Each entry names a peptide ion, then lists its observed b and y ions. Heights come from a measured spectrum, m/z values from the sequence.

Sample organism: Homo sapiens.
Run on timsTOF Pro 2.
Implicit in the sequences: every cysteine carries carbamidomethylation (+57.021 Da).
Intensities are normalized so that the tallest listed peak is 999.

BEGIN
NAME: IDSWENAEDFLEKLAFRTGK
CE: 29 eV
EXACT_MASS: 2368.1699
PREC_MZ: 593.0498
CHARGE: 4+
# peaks
#1 peak 608.352 335 "y5"
#2 peak 655.385 999 "y11 2+"
#3 peak 679.389 688 "y6"
#4 peak 712.898 463 "y12 2+"
#5 peak 777.420 396 "y13 2+"
#6 peak 792.473 360 "y7"
#7 peak 812.938 664 "y14 2+"
#8 peak 816.352 579 "b7"
#9 peak 869.960 999 "y15 2+"
#10 peak 934.481 420 "y16 2+"
END

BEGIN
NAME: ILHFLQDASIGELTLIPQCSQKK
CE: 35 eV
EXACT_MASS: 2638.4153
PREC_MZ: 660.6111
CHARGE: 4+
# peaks
#1 peak 275.208 622 "y2"
#2 peak 364.234 525 "b3"
#3 peak 376.726 405 "b6 2+"
#4 peak 434.240 598 "b7 2+"
#5 peak 438.224 999 "y7 2+"
#6 peak 490.298 241 "y4"
#7 peak 494.766 449 "y8 2+"
#8 peak 511.303 470 "b4"
#9 peak 513.274 514 "b9 2+"
#10 peak 551.308 345 "y9 2+"
#11 peak 624.387 140 "b5"
#12 peak 650.329 361 "y5"
#13 peak 658.374 538 "y11 2+"
#14 peak 662.848 618 "b12 2+"
#15 peak 719.390 485 "b13 2+"
#16 peak 722.895 574 "y12 2+"
#17 peak 751.406 265 "y13 2+"
#18 peak 752.445 305 "b6"
#19 peak 778.388 429 "y6"
#20 peak 851.464 498 "y15 2+"
#21 peak 867.472 510 "b7"
#22 peak 875.440 991 "y7"
#23 peak 938.509 305 "b8"
#24 peak 944.496 449 "y17 2+"
#25 peak 988.524 369 "y8"
#26 peak 1008.525 261 "y18 2+"
#27 peak 1025.542 177 "b9"
#28 peak 1101.609 345 "y9"
#29 peak 1202.656 297 "y10"
END

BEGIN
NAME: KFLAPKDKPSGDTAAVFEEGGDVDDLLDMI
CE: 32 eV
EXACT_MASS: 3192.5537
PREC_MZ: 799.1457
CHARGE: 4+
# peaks
#1 peak 263.142 510 "y2"
#2 peak 276.171 345 "b2"
#3 peak 378.169 342 "y3"
#4 peak 389.255 221 "b3"
#5 peak 400.737 318 "b7 2+"
#6 peak 460.292 256 "b4"
#7 peak 491.253 242 "y4"
#8 peak 604.337 360 "y5"
#9 peak 642.851 271 "b12 2+"
#10 peak 719.364 106 "y6"
#11 peak 728.893 413 "b14 2+"
#12 peak 764.412 699 "b15 2+"
#13 peak 813.946 566 "b16 2+"
#14 peak 834.391 365 "y7"
#15 peak 887.480 483 "b17 2+"
#16 peak 933.460 256 "y8"
#17 peak 952.002 999 "b18 2+"
#18 peak 1016.523 289 "b19 2+"
#19 peak 1025.614 171 "b9"
#20 peak 1045.034 274 "b20 2+"
#21 peak 1048.487 368 "y9"
#22 peak 1073.544 413 "b21 2+"
#23 peak 1105.508 27 "y10"
#24 peak 1131.058 277 "b22 2+"
#25 peak 1162.530 150 "y11"
#26 peak 1180.592 300 "b23 2+"
#27 peak 1291.572 121 "y12"
#28 peak 1295.619 171 "b25 2+"
#29 peak 1352.161 171 "b26 2+"
#30 peak 1403.160 53 "y27 2+"
#31 peak 1420.615 56 "y13"
#32 peak 1466.217 262 "b28 2+"
END

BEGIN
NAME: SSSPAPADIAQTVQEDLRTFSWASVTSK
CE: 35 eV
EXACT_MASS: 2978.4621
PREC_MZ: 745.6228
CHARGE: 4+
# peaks
#1 peak 234.145 545 "y2"
#2 peak 359.156 411 "b4"
#3 peak 434.261 784 "y4"
#4 peak 521.293 558 "y5"
#5 peak 592.330 496 "y6"
#6 peak 598.283 429 "b7"
#7 peak 635.333 938 "y11 2+"
#8 peak 713.310 638 "b8"
#9 peak 749.388 423 "y13 2+"
#10 peak 778.409 300 "y7"
#11 peak 813.910 600 "y14 2+"
#12 peak 826.394 772 "b9"
#13 peak 865.441 294 "y8"
#14 peak 877.939 827 "y15 2+"
#15 peak 897.431 276 "b10"
#16 peak 927.473 870 "y16 2+"
#17 peak 977.997 999 "y17 2+"
#18 peak 1025.490 325 "b11"
#19 peak 1042.026 331 "y18 2+"
#20 peak 1077.545 460 "y19 2+"
#21 peak 1191.600 411 "y21 2+"
END

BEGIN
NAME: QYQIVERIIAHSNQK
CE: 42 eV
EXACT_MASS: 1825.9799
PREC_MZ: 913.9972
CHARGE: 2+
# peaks
#1 peak 389.214 999 "y3"
#2 peak 476.246 468 "y4"
#3 peak 613.305 497 "y5"
#4 peak 632.340 133 "b5"
#5 peak 797.426 571 "y7"
#6 peak 910.510 325 "y8"
END

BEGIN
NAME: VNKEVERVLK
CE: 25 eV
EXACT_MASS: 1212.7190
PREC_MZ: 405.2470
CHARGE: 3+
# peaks
#1 peak 359.265 242 "y3"
#2 peak 372.242 512 "y6 2+"
#3 peak 428.238 377 "b7 2+"
#4 peak 436.764 999 "y7 2+"
#5 peak 471.256 311 "b4"
#6 peak 477.772 315 "b8 2+"
#7 peak 500.811 456 "y8 2+"
#8 peak 515.366 93 "y4"
#9 peak 534.314 398 "b9 2+"
#10 peak 557.833 553 "y9 2+"
#11 peak 644.409 339 "y5"
#12 peak 743.477 449 "y6"
#13 peak 872.520 283 "y7"
#14 peak 1000.615 353 "y8"
END

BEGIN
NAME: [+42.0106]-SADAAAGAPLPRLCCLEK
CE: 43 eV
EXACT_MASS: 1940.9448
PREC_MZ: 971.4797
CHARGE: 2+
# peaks
#1 peak 201.087 90 "b2"
#2 peak 387.151 659 "b4"
#3 peak 389.239 709 "y3"
#4 peak 458.188 739 "b5"
#5 peak 529.225 539 "b6"
#6 peak 586.247 899 "b7"
#7 peak 657.284 879 "b8"
#8 peak 754.337 759 "b9"
#9 peak 822.385 769 "y6"
#10 peak 1075.539 999 "y8"
#11 peak 1233.659 829 "b13"
#12 peak 1285.676 320 "y10"
#13 peak 1393.689 400 "b14"
#14 peak 1484.771 659 "y13"
END

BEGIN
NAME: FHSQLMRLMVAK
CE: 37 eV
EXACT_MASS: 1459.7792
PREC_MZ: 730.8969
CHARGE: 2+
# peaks
#1 peak 218.150 721 "y2"
#2 peak 285.135 574 "b2"
#3 peak 372.167 876 "b3"
#4 peak 500.225 234 "b4"
#5 peak 613.309 376 "b5"
#6 peak 717.444 438 "y6"
#7 peak 744.350 154 "b6"
#8 peak 848.484 475 "y7"
#9 peak 900.451 68 "b7"
#10 peak 961.569 765 "y8"
#11 peak 1144.575 432 "b9"
#12 peak 1176.659 999 "y10"
#13 peak 1243.644 469 "b10"
#14 peak 1314.681 55 "b11"
END